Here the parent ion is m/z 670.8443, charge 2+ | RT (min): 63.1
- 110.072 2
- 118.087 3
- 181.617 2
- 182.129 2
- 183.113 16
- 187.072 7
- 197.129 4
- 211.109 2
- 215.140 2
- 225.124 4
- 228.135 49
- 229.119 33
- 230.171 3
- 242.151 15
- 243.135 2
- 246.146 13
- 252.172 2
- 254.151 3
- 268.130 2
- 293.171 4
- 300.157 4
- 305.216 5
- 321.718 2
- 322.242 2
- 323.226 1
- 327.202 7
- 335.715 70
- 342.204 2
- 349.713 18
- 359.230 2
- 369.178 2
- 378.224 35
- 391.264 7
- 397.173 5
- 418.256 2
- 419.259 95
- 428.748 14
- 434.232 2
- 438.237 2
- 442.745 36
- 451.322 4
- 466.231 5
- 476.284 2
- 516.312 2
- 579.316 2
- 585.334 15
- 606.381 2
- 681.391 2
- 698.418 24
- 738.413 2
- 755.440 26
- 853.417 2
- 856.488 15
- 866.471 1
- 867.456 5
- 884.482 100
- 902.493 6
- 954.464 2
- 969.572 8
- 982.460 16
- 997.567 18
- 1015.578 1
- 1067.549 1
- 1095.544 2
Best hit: (+304.21)-NPS(+79.97)LGEIQV
Assignment confidence: almost certain, 99%
Elemental formula: C49[13C]7H95N12[15N]2O21P
Calculated mass: 1339.6709 Da
Error: +2.3 ppm
Matched intensity: 60%
Bond coverage: 6 of 8
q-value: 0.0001
Observed mass: 1339.674 Da
Order taken from the database: S3-G5
Peak labels: {"118.087": "y1", "187.072": "internal GE", "215.140": "internal EI-CO", "225.124": "internal EI-H2O", "228.135": "y2-H2O", "229.119": "y2-NH3", "242.151": "internal IQ", "243.135": "internal EI", "246.146": "y2", "300.157": "internal LGE", "305.216": "whole tag", "342.204": "y3-NH3", "359.230": "y3", "391.264": "a1", "419.259": "b1", "516.312": "b2", "585.334": "b3-H3PO4", "698.418": "b4-H3PO4", "755.440": "b5-H3PO4", "853.417": "b5", "884.482": "b6-H3PO4", "954.464": "a6", "982.460": "b6", "997.567": "b7-H3PO4", "1067.549": "a7", "1095.544": "b7"}

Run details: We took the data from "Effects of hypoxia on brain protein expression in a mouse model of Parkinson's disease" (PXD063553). The specimen is from Mus musculus. Sample details: strain: C57BL/6J; material: substantia nigra; extract: phosphopeptide enrichment (Fe-NTA); method: TMTpro multiplex, Orbitrap LC-MS/MS; mixed conditions: alpha-synuclein monomer or preformed fibril injection, normoxia (21% oxygen) or hypoxia (11% oxygen). Proteins were digested with trypsin. Dissociation method: HCD.